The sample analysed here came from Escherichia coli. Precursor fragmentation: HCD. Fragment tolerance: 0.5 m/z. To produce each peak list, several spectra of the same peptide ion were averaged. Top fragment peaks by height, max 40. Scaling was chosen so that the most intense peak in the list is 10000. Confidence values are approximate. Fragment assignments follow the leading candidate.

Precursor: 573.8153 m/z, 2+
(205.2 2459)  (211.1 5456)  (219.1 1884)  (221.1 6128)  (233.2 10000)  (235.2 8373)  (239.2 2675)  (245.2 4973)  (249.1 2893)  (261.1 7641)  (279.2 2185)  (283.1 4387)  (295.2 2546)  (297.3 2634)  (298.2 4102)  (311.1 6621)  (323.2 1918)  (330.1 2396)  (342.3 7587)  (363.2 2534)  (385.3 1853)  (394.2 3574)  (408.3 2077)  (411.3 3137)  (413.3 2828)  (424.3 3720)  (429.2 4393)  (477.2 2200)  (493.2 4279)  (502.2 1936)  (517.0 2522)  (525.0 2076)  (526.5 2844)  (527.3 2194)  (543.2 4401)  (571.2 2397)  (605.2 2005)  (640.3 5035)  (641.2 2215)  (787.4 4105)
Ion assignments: a2 233.2; b2 261.1; y3 342.3; y2 245.2; y4 429.2; b3 424.3; b4 571.2
Best hit: LFYFFSPLL (prob. 0.99)
PTMs: none | Formula: C62H83N9O12 | Backbone bonds with an ion: 6 of 8 | Source protein: Cardiolipin synthase A (clsA, P0A6H8) | Protein's organism: Escherichia coli | Order not shown by the fragments: L1-F2